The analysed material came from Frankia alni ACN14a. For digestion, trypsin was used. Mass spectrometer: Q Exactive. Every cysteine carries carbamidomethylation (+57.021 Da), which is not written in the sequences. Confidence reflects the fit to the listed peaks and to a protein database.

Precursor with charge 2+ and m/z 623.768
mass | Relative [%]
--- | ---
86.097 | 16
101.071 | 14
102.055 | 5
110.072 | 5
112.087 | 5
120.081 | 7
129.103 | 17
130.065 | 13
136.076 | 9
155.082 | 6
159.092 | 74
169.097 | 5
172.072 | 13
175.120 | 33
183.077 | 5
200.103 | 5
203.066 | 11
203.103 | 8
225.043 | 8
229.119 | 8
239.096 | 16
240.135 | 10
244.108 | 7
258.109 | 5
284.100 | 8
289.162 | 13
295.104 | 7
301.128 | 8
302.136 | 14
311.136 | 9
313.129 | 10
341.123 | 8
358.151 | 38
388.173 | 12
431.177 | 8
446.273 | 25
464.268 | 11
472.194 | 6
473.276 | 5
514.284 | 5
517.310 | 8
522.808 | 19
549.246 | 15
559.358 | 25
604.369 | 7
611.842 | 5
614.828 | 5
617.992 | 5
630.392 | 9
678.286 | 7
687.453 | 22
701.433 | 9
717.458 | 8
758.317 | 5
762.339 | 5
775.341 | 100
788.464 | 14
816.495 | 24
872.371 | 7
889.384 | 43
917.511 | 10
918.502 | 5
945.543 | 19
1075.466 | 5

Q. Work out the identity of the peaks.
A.
mz,ion
175.120,y1 +R
289.162,y2 +N
549.246,y4 +ME
678.286,y5 +E
775.341,y6 +P
388.173,y6++
889.384,y7 +N
1075.466,y8 +W
172.072,b2 +NG
358.151,b3 +W
472.194,b4 +N
758.317,y6-NH3
341.123,b3-NH3
244.108,internal GW
301.128,internal WN
102.055,imm(E)
112.087,imm(R-NH3)
159.092,imm(W)

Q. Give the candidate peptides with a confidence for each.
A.
* NGWNPEMENR | 0.99
Probably mixed in: SDVEEKLGTLR [z=2] - b2 203.066, b3 302.136, b4 431.177, y4 446.273, y5 559.358, y6 687.453, y7 816.495, y8 945.543